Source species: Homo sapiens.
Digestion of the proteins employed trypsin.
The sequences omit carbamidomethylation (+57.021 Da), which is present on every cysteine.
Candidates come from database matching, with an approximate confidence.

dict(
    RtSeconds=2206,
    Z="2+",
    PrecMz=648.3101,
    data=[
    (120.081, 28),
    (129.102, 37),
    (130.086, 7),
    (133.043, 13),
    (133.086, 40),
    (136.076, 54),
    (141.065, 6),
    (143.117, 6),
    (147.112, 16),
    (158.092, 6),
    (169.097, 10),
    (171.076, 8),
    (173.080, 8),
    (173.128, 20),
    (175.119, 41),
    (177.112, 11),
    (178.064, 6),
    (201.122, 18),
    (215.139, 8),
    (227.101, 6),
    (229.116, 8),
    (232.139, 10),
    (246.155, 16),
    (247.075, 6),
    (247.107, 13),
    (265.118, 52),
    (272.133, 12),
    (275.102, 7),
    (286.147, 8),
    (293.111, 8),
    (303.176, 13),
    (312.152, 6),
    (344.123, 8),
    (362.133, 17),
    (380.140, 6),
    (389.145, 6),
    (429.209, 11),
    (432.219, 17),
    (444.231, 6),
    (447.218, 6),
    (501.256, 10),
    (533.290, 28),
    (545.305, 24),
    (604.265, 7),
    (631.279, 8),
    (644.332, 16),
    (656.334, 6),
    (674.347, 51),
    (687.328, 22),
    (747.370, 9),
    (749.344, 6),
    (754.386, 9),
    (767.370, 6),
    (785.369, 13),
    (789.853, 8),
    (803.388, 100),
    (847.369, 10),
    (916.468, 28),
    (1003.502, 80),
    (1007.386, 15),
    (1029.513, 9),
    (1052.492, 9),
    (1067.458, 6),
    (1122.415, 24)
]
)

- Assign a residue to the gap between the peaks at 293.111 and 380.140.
  Peak-to-peak difference 87.029; matches serine (S), residue mass 87.032.

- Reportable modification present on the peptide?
  No.

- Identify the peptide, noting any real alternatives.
  EYSIEEIEAGR, probability 0.99

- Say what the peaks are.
  y1 175.119, y2 232.139, y3 303.176, y4 432.219, y5 545.305, y6 674.347, y7 803.388, y8 916.468, y9 1003.502, b2 293.111, b3 380.140, y1-NH3 158.092, y3-NH3 286.147, y6-H2O 656.334, y7-H2O 785.369, b2-H2O 275.102, b3-H2O 362.133, b5-H2O 604.265, a2 265.118, SI-CO internal 173.128, SI internal 201.122, immonium Y 136.076

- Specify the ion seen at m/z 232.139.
  It is y2 at m/z 232.139: the last 2 residues (GR), charge 1+.

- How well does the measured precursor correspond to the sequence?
  The theoretical m/z is 648.3093, which gives an error of +1.2 ppm.

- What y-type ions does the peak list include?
  y1, y2, y3, y4, y5, y6, y7, y8 and y9.

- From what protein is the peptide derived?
  Dysferlin (DYSF, O75923), residues 1727 to 1737.